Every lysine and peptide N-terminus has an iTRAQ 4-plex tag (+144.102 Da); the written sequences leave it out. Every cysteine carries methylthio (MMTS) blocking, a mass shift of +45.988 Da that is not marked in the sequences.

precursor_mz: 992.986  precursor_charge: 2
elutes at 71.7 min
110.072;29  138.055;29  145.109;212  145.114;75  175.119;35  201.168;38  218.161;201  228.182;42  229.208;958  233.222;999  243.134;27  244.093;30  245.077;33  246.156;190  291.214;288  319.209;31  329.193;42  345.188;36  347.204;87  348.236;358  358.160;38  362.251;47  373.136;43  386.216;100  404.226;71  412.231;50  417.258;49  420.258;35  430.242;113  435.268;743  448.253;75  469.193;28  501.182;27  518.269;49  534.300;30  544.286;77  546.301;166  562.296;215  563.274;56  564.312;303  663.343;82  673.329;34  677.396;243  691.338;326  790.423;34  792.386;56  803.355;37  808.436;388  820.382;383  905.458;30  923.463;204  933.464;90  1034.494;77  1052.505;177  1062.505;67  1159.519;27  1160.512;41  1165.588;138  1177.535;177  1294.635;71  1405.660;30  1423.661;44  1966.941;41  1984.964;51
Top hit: TTTNEELEDMLESGK
Posterior probability: 99%
Mods: only the fixed ones
Calculated monoisotopic mass: 1983.9550 Da
Matched intensity: 69%
Species: Mus musculus
Observed mass: 1983.957 Da
Peak assignments: y3 435.268, y6 808.436, b6 820.382, y2 348.236, b5 691.338, y4 564.312, y1 291.214, y5 677.396, b4 562.296, cleaved tag 145.109, y7 923.463, a1 218.161, b1 246.156, b9 1177.535, y8 1052.505, y4-18 546.301, y9 1165.588, b3-18 430.242, b7 933.464, b2 347.204, a5 663.343, y8-18 1034.494, b4-18 544.286, b3 448.253, y10 1294.635, b8 1062.505, a6 792.386, prec 1984.964, y3-18 417.258, internal NEE 373.136, b2-18 329.193, b9-17 1160.512, internal LED 358.160, b6-17 803.355, a3 420.258, y6-18 790.423, b5-18 673.329, internal ED 245.077, a2 319.209, y11-18 1405.660, a4 534.300, y7-18 905.458, internal NE 244.093, b9-18 1159.519, internal EL 243.134

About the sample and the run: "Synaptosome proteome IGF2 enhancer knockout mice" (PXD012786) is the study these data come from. Sample source (organism): Mus musculus. Sample conditions: strain: 129S1 background; material: striatal synaptosomes; itraq channels: wild type and Igf2 enhancer knockout striatum pools. Digestion: trypsin. Which instrument? Q Exactive.